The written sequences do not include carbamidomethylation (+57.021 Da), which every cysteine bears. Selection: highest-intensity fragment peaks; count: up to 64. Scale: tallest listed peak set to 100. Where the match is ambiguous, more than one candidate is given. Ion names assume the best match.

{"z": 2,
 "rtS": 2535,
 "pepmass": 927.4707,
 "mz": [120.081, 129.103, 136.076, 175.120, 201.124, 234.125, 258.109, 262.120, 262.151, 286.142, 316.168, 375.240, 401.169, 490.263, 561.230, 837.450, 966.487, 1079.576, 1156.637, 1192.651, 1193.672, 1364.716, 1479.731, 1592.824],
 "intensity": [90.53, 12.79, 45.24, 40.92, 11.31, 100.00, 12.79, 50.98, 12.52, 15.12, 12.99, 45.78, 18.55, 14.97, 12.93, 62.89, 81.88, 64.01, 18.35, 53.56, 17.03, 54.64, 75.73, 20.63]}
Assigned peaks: 234.125 is a2 | 120.081 is imm. F | 966.487 is y8 | 1479.731 is y13 | 1079.576 is y9 | 837.450 is y7 | 1364.716 is y12 | 1192.651 is y10 | 262.120 is b2 | 375.240 is y3 | 175.120 is y1 | 1592.824 is y14 | 401.169 is LDGD internal | 286.142 is LDG internal | 490.263 is y4 | 262.151 is y2 | 201.124 is LS internal
Likeliest peptide: NFLDGDLIESFLDLSR
Estimated confidence: 99%
Modifications: none; Chemical formula: C83H128N20O28; Monoisotopic mass: 1852.9207 Da; Mass error: +3.3 ppm; Backbone bonds with an ion: 11 of 15; Measured neutral mass: 1852.927 Da; Residues the ladder does not order: N1-F2, G5-D6, S10-L12

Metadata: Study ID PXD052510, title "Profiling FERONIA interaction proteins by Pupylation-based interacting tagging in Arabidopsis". The sample comes from Arabidopsis thaliana. The sample: strain: Col-0; extract: anti-FLAG immunoprecipitation of pupylated proteins. Enzyme: trypsin. MS/MS on Orbitrap Fusion Lumos, fragmentation by HCD.